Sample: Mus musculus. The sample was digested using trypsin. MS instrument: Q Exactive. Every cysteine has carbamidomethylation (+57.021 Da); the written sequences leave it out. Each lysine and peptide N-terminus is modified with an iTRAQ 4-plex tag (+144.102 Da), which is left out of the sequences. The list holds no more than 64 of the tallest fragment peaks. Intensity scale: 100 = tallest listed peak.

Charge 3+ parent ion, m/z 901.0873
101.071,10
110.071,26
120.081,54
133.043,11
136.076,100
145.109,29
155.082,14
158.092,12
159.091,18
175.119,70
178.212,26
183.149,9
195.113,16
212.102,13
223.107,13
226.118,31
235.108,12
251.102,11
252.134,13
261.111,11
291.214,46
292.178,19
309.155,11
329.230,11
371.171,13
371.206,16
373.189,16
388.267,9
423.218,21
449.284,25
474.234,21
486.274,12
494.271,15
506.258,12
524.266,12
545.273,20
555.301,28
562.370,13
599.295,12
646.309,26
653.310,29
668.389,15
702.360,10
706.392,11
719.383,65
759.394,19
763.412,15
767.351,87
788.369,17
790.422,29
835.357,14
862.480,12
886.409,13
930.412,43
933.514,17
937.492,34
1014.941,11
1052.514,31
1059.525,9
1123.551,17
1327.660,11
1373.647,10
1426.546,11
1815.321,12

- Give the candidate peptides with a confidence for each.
  FMTENYPPGFSYADFAPQFTAR, firm

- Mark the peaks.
  136.076 is immonium Y; 767.351 is b5; 175.119 is y1; 719.383 is y6; 120.081 is immonium F; 930.412 is b6; 937.492 is y8; 1052.514 is y9; 226.118 is int PQ; 790.422 is y7; 145.109 is whole tag; 653.310 is b4; 474.234 is int PQFT; 423.218 is b2; 545.273 is int PQFTA; 292.178 is b1; 1123.551 is y10; 195.113 is int PP; 373.189 is int PQF; 494.271 is y4; 155.082 is int PG; 223.107 is int SY-CO; 252.134 is int PPG; 506.258 is b3-H2O; 235.108 is int FS; 158.092 is y1-NH3; 524.266 is b3; 251.102 is int SY; 101.071 is immonium Q; 702.360 is y6-NH3; 1373.647 is y12

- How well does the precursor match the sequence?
  The theoretical m/z is 901.0886, which gives an error of -1.5 ppm.

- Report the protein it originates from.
  Tissue alpha-L-fucosidase (Fuca1, Q99LJ1), residues 78 to 99.

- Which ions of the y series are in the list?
  y1, y4, y6, y7, y8, y9, y10 and y12.